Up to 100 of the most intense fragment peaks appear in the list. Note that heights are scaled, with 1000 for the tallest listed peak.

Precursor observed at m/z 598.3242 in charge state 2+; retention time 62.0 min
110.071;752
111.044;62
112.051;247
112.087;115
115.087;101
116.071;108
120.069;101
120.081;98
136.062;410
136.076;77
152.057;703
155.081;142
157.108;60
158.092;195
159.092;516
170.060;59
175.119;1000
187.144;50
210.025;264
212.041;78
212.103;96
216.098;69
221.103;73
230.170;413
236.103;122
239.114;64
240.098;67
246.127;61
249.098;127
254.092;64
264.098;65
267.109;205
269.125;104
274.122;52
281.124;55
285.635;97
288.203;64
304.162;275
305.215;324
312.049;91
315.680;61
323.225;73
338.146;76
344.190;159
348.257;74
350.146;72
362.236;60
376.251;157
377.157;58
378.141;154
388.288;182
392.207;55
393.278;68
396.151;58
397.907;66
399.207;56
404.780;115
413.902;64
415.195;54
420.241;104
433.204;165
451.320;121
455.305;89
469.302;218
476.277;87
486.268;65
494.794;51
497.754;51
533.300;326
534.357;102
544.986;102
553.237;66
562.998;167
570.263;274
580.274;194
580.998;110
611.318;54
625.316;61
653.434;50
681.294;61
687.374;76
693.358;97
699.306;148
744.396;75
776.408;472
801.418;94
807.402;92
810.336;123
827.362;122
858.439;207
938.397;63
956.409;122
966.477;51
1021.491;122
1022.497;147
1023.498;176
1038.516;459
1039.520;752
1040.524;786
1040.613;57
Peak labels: y1 +R at 175.119, y2 +I at 288.203, y6 at 776.408, b1 +(+304.21)-D at 420.241, b2 +C(+57.02) at 580.274, b3 +I at 693.358, b4 +N at 807.402, y1-H2O at 157.108, y1-NH3 at 158.092, y4-NH3 at 486.268, imm(R-NH3) at 112.087, cleaved tag at 305.215
Proposed sequence: (+304.21)-DC(+57.02)INTIR, strong
Modifications: a TMTpro tag on the N-terminus and carbamidomethylation on C2; Formula: C43[13C]7H87N13[15N]2O16S; Calculated mass: 1194.6351 Da; Error: -1.1 ppm; Measured neutral mass: 1194.634 Da

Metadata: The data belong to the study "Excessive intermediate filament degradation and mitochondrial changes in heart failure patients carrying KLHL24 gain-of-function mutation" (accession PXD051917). Sample origin: Homo sapiens. The proteins were cleaved with trypsin. How were the spectra acquired? On Orbitrap Exploris 480, using HCD.